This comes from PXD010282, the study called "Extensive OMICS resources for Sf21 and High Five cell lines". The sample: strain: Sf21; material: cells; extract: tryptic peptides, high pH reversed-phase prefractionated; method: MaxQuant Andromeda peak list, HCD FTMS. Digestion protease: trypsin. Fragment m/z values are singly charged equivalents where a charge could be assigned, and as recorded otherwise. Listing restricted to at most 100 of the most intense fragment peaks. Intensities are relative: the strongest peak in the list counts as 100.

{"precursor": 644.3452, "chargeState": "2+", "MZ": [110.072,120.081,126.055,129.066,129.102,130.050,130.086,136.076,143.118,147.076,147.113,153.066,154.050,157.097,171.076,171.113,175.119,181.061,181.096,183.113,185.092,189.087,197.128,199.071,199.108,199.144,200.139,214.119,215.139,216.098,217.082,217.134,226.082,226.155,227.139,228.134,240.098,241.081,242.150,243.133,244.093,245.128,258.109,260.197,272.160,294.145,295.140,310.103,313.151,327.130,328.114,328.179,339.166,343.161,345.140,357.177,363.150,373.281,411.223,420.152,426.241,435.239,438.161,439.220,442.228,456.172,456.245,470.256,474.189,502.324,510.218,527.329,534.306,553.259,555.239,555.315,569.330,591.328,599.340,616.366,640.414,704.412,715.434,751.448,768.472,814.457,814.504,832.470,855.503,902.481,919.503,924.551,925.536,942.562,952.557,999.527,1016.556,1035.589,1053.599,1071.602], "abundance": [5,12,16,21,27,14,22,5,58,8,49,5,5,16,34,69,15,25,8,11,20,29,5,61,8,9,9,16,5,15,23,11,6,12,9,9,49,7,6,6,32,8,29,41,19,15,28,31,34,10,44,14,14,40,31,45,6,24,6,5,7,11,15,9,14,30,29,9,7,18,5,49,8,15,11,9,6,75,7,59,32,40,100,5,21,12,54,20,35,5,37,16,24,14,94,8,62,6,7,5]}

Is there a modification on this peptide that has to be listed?
The answer is no.

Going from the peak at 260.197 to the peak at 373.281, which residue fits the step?
Subtraction gives 113.084, which matches the residue mass of leucine or isoleucine (L/I) (113.084).

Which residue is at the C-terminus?
Residue: lysine (K).

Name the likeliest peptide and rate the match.
ESEQVVNELLK
Certainty: firm, 99%
Other candidates: none found

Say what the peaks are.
[(129.102, "y1-18"), (130.086, "y1-17"), (147.113, "y1"), (189.087, "a2"), (199.071, "b2-18"), (217.082, "b2"), (260.197, "y2"), (327.130, "internal-SEQ-18"), (328.114, "b3-18"), (339.166, "internal-EQV-18"), (343.161, "internal-VNE"), (345.140, "internal-SEQ"), (357.177, "internal-EQV"), (373.281, "y3"), (442.228, "internal-VVNE"), (456.172, "b4-18"), (456.245, "internal-EQVV"), (502.324, "y4"), (555.239, "b5-18"), (599.340, "y5-17"), (616.366, "y5"), (715.434, "y6"), (814.504, "y7"), (924.551, "y8-18"), (925.536, "y8-17"), (942.562, "y8"), (1053.599, "y9-18"), (1071.602, "y9")]

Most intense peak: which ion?
The identity of the m/z 715.434 peak is y6: the last 6 residues (VNELLK), charge 1+.

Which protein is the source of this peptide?
RNA-binding protein squid isoform X1 (LOC118269745, A0A9R0EKE2, Spodoptera frugiperda), residues 171 to 181; number of other genes with the same peptide: 2.

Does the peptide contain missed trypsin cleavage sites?
Count: 0.